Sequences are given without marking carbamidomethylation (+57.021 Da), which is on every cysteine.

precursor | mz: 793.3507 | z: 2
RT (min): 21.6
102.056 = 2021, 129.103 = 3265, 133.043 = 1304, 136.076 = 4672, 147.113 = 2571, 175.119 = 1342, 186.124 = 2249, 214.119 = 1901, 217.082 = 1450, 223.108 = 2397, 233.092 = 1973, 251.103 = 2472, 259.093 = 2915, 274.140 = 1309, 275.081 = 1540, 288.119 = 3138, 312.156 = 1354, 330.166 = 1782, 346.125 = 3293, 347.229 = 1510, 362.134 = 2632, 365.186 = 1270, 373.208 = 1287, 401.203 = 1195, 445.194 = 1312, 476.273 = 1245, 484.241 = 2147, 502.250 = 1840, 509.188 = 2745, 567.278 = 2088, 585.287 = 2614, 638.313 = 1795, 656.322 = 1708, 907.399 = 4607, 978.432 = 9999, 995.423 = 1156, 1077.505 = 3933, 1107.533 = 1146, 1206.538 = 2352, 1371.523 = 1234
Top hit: YSEEVANSDDETVK - very strong
Modified residues: none
Formula: C65H100N16O30
Error: +4.9 ppm
Share of listed intensity explained: 65%
From protein: Proteasome subunit alpha type (LOC116288513, A0A6P8HEY4)
Observed mass: 1584.687 Da
Specificity: one end was not made by the enzyme
Order taken from the database: Y1-S2, N7-D10, T12-V13
Peak labels:
102.056 = 2021 = immonium E, 129.103 = 3265 = y1-H2O, 133.043 = 1304 = none, 136.076 = 4672 = immonium Y, 147.113 = 2571 = y1, 175.119 = 1342 = none, 186.124 = 2249 = none, 214.119 = 1901 = none, 217.082 = 1450 = internal-SE, 223.108 = 2397 = a2, 233.092 = 1973 = b2-H2O, 251.103 = 2472 = b2, 259.093 = 2915 = internal-EE, 274.140 = 1309 = none, 275.081 = 1540 = none, 288.119 = 3138 = none, 312.156 = 1354 = internal-ETV-H2O, 330.166 = 1782 = internal-ETV, 346.125 = 3293 = internal-SEE, 347.229 = 1510 = y3, 362.134 = 2632 = b3-H2O, 365.186 = 1270 = none, 373.208 = 1287 = none, 401.203 = 1195 = none, 445.194 = 1312 = y8-H2O++, 476.273 = 1245 = y4, 484.241 = 2147 = none, 502.250 = 1840 = none, 509.188 = 2745 = b4, 567.278 = 2088 = none, 585.287 = 2614 = none, 638.313 = 1795 = none, 656.322 = 1708 = none, 907.399 = 4607 = y8, 978.432 = 9999 = y9, 995.423 = 1156 = none, 1077.505 = 3933 = y10, 1107.533 = 1146 = none, 1206.538 = 2352 = y11, 1371.523 = 1234 = none

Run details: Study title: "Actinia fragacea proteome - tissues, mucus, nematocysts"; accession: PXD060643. Sample source (organism): Actinia fragacea. The peptides result from digestion with trypsin. Data were collected with HCD fragmentation on Q Exactive HF.